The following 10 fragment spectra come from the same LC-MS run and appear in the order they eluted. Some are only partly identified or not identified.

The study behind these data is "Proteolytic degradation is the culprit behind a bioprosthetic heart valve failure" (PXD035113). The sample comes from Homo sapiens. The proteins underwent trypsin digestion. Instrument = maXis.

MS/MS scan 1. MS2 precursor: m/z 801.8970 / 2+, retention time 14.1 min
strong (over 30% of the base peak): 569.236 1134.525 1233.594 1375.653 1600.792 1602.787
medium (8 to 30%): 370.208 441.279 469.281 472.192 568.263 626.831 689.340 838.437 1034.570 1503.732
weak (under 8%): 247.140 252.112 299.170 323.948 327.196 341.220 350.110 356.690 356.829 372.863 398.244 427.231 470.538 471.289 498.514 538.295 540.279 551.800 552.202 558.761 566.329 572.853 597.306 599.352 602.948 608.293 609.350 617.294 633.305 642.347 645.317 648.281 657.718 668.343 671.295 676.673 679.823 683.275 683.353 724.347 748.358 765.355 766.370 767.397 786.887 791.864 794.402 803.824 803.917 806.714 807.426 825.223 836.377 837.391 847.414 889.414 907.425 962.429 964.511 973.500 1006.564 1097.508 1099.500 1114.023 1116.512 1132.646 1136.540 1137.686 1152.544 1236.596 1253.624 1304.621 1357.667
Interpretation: VQAAVGT[-18.0106]SAAPVPSDNH 0.45; or VQAAVGTS[-18.0106]AAPVPSDNH 0.40
Positional isomers that this scan does not fully resolve.
Peak annotations, assuming the first: y5 569.236, y7 765.355, y8 836.377, y9 907.425, y12 1134.525, y13 1233.594, y13(2+) 617.294, y14 1304.621, y15 1375.653, y16 1503.732, b3 299.170, b4 370.208, b5 469.281, b9 767.397, b10 838.437, b12 1034.570, y5-NH3 552.202, y9-H2O 889.414, y12-H2O 1116.512, y12-H2O(2+) 558.761, y13-H2O(2+) 608.293, y15-H2O 1357.667, y15-NH3(2+) 679.823, a5 441.279, a12 1006.564, precursor 1602.787

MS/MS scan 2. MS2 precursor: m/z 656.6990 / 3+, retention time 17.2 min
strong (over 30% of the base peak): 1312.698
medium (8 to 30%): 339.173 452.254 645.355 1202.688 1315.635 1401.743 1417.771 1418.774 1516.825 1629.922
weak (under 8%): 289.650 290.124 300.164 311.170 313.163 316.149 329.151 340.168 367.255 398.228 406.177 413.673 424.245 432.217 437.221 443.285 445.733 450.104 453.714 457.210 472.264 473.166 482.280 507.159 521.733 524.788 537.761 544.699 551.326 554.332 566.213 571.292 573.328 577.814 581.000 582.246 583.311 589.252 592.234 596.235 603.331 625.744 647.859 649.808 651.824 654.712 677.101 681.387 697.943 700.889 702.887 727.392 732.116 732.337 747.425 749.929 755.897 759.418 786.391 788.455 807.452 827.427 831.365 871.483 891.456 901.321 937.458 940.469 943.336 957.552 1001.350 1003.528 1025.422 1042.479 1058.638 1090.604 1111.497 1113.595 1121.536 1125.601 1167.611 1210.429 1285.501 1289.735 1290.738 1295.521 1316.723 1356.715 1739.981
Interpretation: no confident match

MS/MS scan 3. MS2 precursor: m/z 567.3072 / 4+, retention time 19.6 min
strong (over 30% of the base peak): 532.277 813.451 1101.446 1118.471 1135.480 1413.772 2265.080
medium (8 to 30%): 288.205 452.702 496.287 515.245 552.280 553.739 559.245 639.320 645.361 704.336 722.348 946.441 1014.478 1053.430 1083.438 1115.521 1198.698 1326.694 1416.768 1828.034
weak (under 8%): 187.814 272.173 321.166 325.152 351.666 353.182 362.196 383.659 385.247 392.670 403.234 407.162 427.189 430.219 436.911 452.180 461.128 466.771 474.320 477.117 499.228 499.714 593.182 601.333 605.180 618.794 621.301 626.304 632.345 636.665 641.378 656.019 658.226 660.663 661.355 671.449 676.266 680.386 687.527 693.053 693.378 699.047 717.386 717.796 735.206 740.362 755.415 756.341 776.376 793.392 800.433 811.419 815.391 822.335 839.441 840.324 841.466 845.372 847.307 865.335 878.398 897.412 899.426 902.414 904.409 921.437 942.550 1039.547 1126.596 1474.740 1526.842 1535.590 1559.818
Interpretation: ATEHLSTLSEKAK[+57.0215]PALEDLR 0.30; or ATEHLSTLSEK[+57.0215]AKPALEDLR 0.30; or ATEHLSTLSE[+57.0215]KAKPALEDLR 0.10
Positional isomers that this scan does not fully resolve.
Peak annotations, assuming the first: y2 288.205, y3 403.234, y4 532.277, y5 645.361, y7 813.451, y12 1413.772, y13 1526.842, y16 1828.034, b5 552.280, b6 639.320, b7 740.362, y4-NH3 515.245, y13-NH3(2+) 755.415, b6-H2O 621.301, b7-H2O 722.348

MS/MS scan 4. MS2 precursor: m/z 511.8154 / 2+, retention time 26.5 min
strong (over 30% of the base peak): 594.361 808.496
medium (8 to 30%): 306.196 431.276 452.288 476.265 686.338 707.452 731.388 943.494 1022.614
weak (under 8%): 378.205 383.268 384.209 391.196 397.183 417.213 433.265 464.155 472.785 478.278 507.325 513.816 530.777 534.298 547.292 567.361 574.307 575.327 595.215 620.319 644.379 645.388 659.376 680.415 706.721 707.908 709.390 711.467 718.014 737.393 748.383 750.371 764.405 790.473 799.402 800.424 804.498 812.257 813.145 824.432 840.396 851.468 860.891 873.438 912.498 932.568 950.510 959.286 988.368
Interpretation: TLTLYVGKK 0.30
Peak annotations: y5 594.361, y6 707.452, y7 808.496, y7-H2O 790.473, y8-H2O(2+) 452.288, internal TLY 378.205

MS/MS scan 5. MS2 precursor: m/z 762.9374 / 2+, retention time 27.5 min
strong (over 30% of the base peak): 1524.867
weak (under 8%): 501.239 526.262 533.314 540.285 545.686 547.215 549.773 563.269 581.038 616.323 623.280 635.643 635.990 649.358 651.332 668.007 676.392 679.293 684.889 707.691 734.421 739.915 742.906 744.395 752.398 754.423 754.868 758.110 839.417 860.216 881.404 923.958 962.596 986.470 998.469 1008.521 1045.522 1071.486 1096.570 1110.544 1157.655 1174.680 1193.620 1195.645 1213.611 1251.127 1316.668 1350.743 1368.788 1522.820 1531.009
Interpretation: RH[+57.0215]PDYSVVLLLR 0.30; or [+57.0215]-RHPDYSVVLLLR 0.05
Positional isomers that this scan does not fully resolve.
Peak annotations, assuming the first: y8 962.596, y10 1174.680, y11 1368.788, y11(2+) 684.889, b4 563.269, b11 1350.743, y10-NH3 1157.655, precursor-NH3(2+) 754.423, precursor 1524.867

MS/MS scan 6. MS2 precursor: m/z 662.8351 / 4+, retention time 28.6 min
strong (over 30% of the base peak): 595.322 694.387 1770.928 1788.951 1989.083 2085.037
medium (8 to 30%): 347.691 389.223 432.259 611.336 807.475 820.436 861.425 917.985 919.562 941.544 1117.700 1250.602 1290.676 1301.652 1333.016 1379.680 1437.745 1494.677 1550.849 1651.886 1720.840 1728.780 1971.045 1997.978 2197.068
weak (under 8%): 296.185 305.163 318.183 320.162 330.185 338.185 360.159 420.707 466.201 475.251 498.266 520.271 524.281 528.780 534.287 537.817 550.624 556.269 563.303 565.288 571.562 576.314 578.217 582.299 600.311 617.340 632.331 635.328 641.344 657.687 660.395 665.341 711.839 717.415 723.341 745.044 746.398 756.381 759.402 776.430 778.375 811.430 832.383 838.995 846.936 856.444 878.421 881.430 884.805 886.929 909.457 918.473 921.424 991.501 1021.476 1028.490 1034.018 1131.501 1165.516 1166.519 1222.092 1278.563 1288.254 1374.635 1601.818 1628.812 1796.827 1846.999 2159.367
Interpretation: AYSLFS[-18.0106]YNTQGRDNELLVYKER 0.25; or AYSLFSYNT[-18.0106]QGRDNELLVYKER 0.10
Positional isomers that this scan does not fully resolve.
Peak annotations, assuming the first: y3 432.259, y4 595.322, y5 694.387, y5(2+) 347.691, y6 807.475, y12(2+) 746.398, y15(2+) 917.985, y16 1997.978, y17(2+) 1034.018, b5 582.299, b15 1728.780, b16(2+) 921.424, y13-H2O 1601.818, y15-NH3(2+) 909.457, y18-NH3 2197.068, internal LFS[-18.0106] 330.185

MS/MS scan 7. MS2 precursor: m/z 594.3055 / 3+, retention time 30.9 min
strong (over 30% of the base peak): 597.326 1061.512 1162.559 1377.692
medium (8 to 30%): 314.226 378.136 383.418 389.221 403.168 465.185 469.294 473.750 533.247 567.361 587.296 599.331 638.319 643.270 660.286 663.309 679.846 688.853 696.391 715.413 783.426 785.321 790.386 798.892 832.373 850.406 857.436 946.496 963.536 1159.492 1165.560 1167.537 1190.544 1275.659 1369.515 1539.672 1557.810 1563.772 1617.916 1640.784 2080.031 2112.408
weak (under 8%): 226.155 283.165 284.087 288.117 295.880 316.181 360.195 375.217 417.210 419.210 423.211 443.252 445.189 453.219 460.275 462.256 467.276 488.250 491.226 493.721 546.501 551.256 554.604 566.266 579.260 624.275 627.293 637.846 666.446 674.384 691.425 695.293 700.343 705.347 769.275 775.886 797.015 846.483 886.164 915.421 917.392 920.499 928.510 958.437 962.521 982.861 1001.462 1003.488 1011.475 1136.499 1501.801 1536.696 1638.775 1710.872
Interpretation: not identified

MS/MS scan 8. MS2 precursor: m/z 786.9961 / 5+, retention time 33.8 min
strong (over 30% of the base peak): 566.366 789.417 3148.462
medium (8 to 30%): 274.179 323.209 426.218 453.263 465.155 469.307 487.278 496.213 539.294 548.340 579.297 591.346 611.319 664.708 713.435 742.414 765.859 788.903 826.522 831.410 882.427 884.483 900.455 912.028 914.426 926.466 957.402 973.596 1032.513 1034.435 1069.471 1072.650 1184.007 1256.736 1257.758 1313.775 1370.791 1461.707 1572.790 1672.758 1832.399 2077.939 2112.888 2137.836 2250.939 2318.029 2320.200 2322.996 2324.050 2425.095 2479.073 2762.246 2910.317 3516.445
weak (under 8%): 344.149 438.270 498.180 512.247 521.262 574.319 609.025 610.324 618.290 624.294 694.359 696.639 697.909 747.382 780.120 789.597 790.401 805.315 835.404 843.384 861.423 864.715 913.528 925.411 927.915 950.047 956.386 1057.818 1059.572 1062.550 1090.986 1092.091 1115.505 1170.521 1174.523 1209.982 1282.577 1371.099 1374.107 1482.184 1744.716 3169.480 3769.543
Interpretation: C[+57.0215]PEPKSC[+57.0215]DTPPPC[+57.0215]PRC[+57.0215]PAPELLGGPSVFLFPPKPK via the M+1 peak 0.90
Cleavages seen: 10 of 34
Peak annotations: y4 469.307, y5 566.366, y6 713.435, y7 826.522, y8 973.596, y9 1072.650, y11 1256.736, y12 1313.775, y13 1370.791, y17(2+) 912.028, internal PPK 323.209

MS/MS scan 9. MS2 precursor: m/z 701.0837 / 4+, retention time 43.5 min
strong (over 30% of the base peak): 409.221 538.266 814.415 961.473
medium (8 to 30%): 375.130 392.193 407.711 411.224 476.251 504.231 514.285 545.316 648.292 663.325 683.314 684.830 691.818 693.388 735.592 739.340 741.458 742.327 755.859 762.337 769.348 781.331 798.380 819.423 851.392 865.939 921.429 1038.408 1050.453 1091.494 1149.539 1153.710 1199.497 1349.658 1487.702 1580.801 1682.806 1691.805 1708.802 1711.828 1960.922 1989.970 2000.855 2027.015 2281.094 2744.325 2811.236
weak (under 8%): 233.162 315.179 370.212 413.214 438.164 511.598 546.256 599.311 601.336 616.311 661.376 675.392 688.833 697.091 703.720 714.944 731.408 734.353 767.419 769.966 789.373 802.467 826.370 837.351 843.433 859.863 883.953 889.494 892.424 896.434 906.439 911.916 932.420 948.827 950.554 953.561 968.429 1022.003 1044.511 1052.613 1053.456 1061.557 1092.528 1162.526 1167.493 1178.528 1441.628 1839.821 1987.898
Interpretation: DVC[+57.0215]KN[-17.0265]YAEAKDVFLGM[+15.9949]FLYEYAR 0.25
Peak annotations: y3 409.221, y4 538.266, y6 814.415, y6(2+) 407.711, y7 961.473, b3 375.130, b10 1162.526, b13(2+) 762.337, b14(3+) 546.256, b17 1987.898, b20(3+) 798.380, y3-NH3 392.193, y5-H2O 683.314, y8-NH3 1091.494, y18-H2O(2+) 1092.528, y19-H2O 2281.094, b16-H2O(2+) 911.916

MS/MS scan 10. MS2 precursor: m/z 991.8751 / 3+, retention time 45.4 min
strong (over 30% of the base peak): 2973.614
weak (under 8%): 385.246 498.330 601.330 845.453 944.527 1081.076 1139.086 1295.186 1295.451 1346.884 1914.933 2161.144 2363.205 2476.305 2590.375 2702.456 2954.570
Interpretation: not identified